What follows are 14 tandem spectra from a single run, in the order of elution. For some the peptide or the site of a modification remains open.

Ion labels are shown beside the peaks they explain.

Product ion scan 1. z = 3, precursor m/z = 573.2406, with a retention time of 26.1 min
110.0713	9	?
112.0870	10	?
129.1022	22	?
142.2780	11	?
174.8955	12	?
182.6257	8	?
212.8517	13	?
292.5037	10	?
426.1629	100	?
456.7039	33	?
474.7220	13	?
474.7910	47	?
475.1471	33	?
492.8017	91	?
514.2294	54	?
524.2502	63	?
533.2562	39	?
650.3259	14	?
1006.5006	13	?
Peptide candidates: no confident match
Measured neutral mass: 1716.700 Da

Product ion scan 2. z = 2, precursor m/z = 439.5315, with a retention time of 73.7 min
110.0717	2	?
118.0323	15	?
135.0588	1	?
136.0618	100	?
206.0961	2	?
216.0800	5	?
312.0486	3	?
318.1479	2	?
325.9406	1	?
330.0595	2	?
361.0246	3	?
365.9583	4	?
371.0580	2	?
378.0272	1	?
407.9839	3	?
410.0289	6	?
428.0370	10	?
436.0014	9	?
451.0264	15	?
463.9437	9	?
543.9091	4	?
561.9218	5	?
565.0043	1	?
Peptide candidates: no reliable match
Measured neutral mass: 877.048 Da

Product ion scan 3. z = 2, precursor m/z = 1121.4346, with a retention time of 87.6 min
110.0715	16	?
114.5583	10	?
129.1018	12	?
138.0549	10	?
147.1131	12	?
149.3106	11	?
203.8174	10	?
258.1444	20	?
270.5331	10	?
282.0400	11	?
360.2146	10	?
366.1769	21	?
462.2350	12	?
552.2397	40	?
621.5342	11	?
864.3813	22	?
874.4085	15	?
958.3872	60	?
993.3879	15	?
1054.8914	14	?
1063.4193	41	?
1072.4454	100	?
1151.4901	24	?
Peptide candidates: unknown
Measured neutral mass: 2240.855 Da

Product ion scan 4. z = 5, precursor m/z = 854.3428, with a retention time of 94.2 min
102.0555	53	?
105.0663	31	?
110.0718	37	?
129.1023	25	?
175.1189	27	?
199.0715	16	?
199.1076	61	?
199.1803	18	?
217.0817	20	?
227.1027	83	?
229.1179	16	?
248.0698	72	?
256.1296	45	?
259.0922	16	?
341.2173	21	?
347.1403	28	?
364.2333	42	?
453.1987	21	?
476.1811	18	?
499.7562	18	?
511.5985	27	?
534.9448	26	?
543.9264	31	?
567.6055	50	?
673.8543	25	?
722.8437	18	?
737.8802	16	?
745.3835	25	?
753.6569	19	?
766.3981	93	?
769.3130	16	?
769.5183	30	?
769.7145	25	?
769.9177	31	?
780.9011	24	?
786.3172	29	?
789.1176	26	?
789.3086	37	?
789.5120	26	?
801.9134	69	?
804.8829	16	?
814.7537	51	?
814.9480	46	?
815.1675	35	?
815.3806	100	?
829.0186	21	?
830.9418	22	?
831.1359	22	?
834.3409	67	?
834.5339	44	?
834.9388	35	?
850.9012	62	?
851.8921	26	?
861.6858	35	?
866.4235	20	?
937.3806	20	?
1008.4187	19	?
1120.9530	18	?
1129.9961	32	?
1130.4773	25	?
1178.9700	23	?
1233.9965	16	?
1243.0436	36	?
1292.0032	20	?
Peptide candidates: unassigned
Measured neutral mass: 4266.678 Da

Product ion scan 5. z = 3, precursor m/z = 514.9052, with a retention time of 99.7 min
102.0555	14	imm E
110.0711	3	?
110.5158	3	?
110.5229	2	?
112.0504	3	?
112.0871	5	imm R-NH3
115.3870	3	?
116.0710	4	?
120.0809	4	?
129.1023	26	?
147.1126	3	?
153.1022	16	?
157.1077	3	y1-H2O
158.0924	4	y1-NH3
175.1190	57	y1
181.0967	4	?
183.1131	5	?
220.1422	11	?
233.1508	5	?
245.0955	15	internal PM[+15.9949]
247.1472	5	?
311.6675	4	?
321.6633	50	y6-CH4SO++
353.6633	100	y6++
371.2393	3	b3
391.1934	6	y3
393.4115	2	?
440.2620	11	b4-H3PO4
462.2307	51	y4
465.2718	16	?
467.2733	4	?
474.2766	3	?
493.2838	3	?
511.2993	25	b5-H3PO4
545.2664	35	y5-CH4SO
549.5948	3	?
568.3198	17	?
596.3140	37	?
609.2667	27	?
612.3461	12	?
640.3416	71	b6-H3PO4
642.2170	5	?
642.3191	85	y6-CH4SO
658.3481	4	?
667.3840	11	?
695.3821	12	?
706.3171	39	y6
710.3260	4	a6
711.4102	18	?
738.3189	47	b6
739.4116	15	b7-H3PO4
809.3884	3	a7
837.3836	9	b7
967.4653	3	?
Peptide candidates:
  RLTS[+79.9663]AEVPM[+15.9949]ATDR - very likely, 95%
Share of listed intensity explained: 70%; Measured neutral mass: 1541.694 Da

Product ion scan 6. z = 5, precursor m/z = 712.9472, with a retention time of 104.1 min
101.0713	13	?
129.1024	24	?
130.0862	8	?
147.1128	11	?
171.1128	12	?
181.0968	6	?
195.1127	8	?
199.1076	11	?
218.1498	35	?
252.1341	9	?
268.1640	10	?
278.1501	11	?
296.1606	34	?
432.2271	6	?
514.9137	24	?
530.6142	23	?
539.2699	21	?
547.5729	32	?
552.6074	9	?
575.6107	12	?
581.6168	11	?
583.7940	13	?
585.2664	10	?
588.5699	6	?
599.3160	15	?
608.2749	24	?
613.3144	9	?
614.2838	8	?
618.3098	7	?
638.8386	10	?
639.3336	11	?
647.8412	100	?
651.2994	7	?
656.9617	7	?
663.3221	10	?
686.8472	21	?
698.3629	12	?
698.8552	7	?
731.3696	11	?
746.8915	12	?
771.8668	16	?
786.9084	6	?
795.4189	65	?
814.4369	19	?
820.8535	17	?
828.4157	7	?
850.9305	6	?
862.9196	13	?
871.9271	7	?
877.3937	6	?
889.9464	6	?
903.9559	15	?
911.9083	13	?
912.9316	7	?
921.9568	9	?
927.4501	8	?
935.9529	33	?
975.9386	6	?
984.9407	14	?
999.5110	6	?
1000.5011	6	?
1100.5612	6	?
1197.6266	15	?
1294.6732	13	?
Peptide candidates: unknown
Measured neutral mass: 3559.700 Da

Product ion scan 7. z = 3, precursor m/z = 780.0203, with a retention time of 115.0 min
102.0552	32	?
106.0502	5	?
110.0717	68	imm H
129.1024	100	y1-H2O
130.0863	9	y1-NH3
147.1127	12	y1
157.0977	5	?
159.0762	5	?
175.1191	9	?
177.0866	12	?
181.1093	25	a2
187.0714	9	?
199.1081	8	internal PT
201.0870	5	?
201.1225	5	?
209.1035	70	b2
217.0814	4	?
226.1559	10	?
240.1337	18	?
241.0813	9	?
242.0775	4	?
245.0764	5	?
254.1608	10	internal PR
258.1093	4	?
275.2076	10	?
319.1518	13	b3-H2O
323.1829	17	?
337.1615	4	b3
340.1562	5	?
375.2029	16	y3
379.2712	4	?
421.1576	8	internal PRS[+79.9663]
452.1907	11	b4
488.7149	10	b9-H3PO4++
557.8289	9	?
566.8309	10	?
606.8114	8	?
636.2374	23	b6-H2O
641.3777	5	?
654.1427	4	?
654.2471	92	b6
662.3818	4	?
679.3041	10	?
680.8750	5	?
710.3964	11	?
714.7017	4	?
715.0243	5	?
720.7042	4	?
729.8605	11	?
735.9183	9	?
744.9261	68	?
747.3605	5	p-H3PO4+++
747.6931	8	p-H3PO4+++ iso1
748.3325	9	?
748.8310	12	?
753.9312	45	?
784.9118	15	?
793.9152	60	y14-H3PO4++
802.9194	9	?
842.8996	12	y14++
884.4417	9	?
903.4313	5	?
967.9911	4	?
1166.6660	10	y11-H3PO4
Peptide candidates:
  HAQDSDPRS[+79.9663]PTLGIART[+79.9663]PMK - toss-up, 55%
  HAQDSDPRS[+79.9663]PT[+79.9663]LGIARTPMK - long shot, 35%
Positional isomers that this scan does not fully resolve.
Measured neutral mass: 2337.039 Da

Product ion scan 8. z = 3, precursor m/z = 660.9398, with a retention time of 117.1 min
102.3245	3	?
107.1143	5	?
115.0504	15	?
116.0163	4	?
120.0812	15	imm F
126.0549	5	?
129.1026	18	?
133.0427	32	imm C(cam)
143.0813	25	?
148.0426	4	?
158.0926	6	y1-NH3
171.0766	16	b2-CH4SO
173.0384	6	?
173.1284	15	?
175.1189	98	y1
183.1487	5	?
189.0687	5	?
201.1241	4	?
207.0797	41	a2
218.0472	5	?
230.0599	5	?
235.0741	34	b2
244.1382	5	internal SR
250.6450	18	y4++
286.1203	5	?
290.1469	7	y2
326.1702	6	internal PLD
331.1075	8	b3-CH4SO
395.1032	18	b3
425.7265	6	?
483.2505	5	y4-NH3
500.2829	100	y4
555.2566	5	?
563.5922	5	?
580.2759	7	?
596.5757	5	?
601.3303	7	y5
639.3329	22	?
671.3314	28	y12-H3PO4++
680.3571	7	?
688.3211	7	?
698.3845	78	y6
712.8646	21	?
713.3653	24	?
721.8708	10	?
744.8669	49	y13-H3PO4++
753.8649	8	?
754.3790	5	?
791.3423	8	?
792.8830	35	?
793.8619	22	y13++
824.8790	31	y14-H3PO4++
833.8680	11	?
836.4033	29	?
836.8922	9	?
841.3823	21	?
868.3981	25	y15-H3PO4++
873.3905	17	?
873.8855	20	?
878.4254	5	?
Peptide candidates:
  M[+15.9949]SC[+57.0215]FSRPSM[+15.9949]S[+79.9663]PTPLDR - likely, 80%
  M[+15.9949]SC[+57.0215]FSRPS[+79.9663]M[+15.9949]SPTPLDR - long shot, 15%
  M[+15.9949]SC[+57.0215]FS[+79.9663]RPSM[+15.9949]SPTPLDR - long shot, 5%
Positional isomers that this scan does not fully resolve.
Measured neutral mass: 1979.798 Da

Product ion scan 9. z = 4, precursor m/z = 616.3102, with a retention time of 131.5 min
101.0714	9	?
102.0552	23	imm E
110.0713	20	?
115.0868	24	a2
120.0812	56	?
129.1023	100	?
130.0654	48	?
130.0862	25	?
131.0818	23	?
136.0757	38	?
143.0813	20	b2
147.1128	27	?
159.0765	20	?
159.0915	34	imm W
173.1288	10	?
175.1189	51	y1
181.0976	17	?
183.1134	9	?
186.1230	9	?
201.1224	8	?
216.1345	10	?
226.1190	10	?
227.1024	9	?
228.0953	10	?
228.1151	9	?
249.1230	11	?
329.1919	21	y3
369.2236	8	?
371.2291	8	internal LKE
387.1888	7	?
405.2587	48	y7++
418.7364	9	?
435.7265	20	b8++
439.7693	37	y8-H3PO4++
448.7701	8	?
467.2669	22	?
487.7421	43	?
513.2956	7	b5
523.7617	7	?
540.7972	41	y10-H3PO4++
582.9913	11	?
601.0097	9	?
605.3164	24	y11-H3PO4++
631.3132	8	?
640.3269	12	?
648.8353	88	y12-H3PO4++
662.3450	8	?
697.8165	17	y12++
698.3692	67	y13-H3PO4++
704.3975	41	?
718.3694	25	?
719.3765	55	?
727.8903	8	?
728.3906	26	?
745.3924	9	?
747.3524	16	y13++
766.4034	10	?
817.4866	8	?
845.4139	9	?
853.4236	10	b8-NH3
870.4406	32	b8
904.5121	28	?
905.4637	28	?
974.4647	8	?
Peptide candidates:
  AALKEWNGVVSESDS[+79.9663]PVKRPGR - very likely, 85%
  AALKEWNGVVSES[+79.9663]DSPVKRPGR - long shot, 15%
Positional isomers that this scan does not fully resolve.
Share of listed intensity explained: 40%; Measured neutral mass: 2461.212 Da

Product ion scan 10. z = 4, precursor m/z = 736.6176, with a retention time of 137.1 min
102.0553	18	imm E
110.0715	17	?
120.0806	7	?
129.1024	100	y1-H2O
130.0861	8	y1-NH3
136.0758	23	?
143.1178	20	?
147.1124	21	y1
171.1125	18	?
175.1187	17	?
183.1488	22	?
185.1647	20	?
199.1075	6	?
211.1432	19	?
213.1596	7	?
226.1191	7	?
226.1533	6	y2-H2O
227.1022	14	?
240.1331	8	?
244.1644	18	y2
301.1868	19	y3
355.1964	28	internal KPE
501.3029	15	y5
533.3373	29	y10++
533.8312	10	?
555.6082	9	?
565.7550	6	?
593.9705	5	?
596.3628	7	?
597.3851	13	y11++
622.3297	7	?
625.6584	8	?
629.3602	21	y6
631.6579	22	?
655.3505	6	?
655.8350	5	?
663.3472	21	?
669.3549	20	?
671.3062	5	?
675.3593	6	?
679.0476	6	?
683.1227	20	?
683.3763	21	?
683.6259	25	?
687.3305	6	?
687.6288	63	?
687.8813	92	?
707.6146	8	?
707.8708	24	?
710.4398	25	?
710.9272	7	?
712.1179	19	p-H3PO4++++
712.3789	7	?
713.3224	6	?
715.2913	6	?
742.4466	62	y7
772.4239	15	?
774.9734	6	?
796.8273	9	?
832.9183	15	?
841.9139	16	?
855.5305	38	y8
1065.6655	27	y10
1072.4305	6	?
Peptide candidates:
  T[+79.9663]RTS[+79.9663]SSETEEKKPEKPLILQSLGPK - long shot, 10%
  T[+79.9663]RTSSS[+79.9663]ETEEKKPEKPLILQSLGPK - long shot, 10%
  T[+79.9663]RTSS[+79.9663]SETEEKKPEKPLILQSLGPK - long shot, 10%
  T[+79.9663]RTSSSET[+79.9663]EEKKPEKPLILQSLGPK - long shot, 10%
  something else - toss-up, 60%
Positional isomers that this scan does not fully resolve.
Measured neutral mass: 2942.441 Da

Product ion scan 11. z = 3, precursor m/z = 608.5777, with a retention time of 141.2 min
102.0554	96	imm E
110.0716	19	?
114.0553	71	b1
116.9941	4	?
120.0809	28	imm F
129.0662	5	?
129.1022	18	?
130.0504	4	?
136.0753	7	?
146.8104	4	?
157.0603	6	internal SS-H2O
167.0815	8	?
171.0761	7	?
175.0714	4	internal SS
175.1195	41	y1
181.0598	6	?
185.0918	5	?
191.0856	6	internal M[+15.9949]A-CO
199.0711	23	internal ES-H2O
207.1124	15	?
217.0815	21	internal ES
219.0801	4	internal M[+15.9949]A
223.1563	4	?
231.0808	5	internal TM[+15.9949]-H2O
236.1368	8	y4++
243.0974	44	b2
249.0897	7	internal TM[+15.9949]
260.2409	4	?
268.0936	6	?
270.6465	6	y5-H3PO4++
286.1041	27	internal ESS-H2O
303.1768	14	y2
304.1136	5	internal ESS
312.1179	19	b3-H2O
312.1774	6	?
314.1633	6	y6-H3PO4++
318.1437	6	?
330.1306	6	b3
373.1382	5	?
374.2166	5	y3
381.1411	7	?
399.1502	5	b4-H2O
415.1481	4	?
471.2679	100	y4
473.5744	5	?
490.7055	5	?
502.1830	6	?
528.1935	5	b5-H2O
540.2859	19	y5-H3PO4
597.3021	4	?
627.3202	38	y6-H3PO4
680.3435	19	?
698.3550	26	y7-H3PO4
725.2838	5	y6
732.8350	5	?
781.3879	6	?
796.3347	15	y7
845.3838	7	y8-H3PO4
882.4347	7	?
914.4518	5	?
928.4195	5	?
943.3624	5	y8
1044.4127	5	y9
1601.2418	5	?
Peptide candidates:
  [+42.0106]-AESSESFTM[+15.9949]ASS[+79.9663]PAQR - near certain, 99%
Share of listed intensity explained: 76%; Measured neutral mass: 1822.711 Da

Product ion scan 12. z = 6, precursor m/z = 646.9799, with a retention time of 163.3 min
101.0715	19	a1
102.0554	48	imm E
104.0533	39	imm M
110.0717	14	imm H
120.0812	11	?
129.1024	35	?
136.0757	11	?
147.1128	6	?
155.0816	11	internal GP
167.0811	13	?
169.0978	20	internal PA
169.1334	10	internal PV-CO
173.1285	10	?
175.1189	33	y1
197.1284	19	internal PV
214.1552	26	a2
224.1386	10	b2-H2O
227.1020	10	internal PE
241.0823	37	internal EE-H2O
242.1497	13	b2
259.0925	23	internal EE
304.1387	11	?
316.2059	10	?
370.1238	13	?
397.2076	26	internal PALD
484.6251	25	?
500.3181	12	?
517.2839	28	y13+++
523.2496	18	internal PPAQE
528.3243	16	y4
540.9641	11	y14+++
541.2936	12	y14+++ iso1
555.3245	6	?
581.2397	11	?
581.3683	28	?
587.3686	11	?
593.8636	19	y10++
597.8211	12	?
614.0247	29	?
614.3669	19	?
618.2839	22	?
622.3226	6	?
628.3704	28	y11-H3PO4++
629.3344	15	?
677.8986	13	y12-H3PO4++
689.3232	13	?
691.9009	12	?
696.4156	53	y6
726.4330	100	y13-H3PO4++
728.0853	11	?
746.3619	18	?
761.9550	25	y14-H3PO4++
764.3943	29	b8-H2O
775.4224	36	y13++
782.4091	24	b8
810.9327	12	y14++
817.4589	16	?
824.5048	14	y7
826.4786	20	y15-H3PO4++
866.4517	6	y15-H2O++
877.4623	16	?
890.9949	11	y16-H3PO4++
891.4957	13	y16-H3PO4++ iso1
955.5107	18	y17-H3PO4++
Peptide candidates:
  QLPALDGSLMGPES[+79.9663]PPAQEEEAPVS[+79.9663]PHKKPAPQKR - likely, 75%
  QLPALDGS[+79.9663]LMGPESPPAQEEEAPVS[+79.9663]PHKKPAPQKR - long shot, 10%
Positional isomers that this scan does not fully resolve.
Measured neutral mass: 3875.836 Da

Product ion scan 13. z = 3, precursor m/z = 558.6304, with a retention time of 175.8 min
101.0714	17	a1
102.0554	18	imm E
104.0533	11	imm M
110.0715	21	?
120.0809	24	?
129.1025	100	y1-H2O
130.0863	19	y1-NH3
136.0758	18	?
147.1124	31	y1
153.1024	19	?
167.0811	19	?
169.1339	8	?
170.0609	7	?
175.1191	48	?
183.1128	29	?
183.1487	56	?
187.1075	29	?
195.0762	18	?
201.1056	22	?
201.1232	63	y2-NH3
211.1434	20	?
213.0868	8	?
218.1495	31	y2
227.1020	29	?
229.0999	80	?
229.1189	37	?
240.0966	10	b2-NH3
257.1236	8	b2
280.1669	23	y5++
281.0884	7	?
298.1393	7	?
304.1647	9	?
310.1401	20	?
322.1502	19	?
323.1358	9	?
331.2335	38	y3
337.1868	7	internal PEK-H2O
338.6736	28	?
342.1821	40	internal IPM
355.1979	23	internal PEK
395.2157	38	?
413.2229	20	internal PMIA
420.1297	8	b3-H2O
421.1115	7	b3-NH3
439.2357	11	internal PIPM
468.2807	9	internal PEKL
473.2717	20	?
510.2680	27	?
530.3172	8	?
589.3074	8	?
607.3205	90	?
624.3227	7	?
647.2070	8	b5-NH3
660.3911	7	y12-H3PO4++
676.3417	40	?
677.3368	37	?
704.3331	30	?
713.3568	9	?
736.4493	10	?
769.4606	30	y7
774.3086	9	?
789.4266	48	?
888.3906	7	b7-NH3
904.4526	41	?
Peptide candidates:
  QQT[+79.9663]PEKLPIPMIAK - very likely, 85%
  something else - long shot, 15%
Share of listed intensity explained: 35%; Measured neutral mass: 1672.869 Da

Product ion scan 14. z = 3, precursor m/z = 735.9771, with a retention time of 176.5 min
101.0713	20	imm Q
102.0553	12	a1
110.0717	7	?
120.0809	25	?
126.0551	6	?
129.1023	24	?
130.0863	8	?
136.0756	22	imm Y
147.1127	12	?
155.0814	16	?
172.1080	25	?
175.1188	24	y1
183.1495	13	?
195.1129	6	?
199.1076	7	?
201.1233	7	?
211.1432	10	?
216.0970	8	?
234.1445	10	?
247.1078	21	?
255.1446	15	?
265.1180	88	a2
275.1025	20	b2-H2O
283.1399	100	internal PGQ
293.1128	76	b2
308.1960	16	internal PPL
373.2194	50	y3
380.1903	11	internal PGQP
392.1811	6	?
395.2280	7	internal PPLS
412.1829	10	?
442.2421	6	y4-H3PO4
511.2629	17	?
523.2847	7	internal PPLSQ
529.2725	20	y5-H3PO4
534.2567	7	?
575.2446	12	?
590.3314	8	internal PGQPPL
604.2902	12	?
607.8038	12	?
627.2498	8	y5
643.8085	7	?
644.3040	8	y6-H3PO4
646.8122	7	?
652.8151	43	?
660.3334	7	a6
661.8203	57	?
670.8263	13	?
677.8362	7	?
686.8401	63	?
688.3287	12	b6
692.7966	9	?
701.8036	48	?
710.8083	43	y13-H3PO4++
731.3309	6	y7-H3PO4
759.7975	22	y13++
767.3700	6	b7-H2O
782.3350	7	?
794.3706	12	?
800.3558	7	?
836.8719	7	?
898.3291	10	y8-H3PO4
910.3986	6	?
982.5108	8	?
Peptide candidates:
  EYIPGQPPLSQS[+79.9663]SDSS[+79.9663]PTR - likely, 80%
  EYIPGQPPLS[+79.9663]QSSDSS[+79.9663]PTR - long shot, 10%
  EYIPGQPPLSQS[+79.9663]SDS[+79.9663]SPTR - long shot, 5%
Positional isomers that this scan does not fully resolve.
Measured neutral mass: 2204.909 Da

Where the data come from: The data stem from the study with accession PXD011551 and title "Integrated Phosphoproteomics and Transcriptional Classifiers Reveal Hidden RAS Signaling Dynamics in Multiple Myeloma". The sample comes from Homo sapiens. Cells lysed in guanidine HCl, trypsin digested, desalted on C18, phosphopeptides enriched by Fe3+-IMAC; nanoLC 3.5 h gradient on C18, Q Exactive Plus, data-dependent HCD, label-free. Experimental condition: health: multiple myeloma; strain: AMO-1; extract: phosphopeptide enrichment (Fe3+-IMAC). Protein cleavage by trypsin. Spectra were recorded on Q Exactive Plus using HCD fragmentation.